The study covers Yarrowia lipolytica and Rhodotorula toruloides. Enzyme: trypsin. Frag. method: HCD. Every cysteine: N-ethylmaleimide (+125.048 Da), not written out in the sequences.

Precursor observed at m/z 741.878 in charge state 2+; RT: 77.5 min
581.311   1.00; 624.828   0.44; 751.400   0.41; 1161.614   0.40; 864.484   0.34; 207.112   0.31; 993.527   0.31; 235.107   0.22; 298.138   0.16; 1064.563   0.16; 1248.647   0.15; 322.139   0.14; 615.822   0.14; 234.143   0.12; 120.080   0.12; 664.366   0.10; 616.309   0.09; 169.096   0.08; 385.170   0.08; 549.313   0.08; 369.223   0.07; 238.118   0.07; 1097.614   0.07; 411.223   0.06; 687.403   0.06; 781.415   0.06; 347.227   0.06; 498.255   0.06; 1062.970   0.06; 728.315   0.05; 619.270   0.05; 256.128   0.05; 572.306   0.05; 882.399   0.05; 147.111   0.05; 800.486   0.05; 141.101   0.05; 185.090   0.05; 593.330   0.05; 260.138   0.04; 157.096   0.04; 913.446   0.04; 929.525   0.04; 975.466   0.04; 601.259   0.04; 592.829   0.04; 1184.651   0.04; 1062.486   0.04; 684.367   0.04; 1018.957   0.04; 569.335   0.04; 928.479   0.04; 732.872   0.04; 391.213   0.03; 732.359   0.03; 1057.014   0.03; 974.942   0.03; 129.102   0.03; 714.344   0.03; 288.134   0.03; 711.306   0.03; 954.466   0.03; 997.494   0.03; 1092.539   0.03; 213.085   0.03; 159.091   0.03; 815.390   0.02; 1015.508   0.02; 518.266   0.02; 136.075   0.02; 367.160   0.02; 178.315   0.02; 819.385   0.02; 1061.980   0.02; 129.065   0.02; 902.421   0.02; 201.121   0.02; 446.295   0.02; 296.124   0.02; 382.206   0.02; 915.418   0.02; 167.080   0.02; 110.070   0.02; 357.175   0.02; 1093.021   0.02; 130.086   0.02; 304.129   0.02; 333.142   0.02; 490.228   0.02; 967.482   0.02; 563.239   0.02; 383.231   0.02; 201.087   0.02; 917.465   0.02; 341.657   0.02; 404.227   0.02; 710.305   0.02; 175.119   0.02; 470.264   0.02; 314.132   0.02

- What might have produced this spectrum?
  SFSPAEISAM[+15.9949]VLSK
Certainty: almost certain

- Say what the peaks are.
  581.311,y11^2
624.828,y12^2
751.400,y7
1161.614,y11
864.484,y8
207.112,a2
993.527,y9
235.107,b2
298.138,int. PAE
1064.563,y10
1248.647,y12
322.139,b3
615.822,y12-H2O^2
234.143,y2
120.080,Imm-F
664.366,y6
616.309,y12-NH3^2
169.096,int. PA
385.170,int. SPAE
549.313,y11-CH4SO^2
238.118,int. SPA-H2O
1097.614,y11-CH4SO
411.223,int. PAEI
687.403,y7-CH4SO
347.227,y3
498.255,int. PAEIS
619.270,b6
256.128,int. SPA
572.306,y11-H2O^2
147.111,y1
800.486,y8-CH4SO
141.101,int. PA-CO
185.090,int. SP
593.330,y5
157.096,int. SP-CO
929.525,y9-CH4SO
601.259,b6-H2O
592.829,y12-CH4SO^2
1184.651,y12-CH4SO
732.872,precursor-H2O^2
732.359,b7
129.102,y1-H2O
714.344,b7-H2O
819.385,b8
201.121,int. IS
446.295,y4
167.080,int. SP-H2O
130.086,y1-NH3
304.129,b3-H2O
490.228,b5
201.087,int. AE

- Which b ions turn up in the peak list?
  b2, b3, b5, b6, b7 and b8.

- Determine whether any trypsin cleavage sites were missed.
  No missed sites.